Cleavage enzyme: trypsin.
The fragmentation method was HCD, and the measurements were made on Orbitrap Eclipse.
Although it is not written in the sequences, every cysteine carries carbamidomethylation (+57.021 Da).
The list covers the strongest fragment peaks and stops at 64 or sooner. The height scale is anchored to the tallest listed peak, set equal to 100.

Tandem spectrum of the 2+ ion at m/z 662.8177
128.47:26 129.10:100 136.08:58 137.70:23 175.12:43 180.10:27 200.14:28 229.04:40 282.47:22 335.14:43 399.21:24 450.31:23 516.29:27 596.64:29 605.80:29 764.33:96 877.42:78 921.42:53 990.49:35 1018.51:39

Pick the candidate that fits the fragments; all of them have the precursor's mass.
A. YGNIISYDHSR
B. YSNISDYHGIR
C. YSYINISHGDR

Answer: A (YGNIISYDHSR). Matching b and y ions: 5 for A, 1 for B and 1 for C.

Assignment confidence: 99%
Explained peaks:
136.08  imm Y
175.12  y1
335.14  b3
399.21  y3
764.33  y6
877.42  y7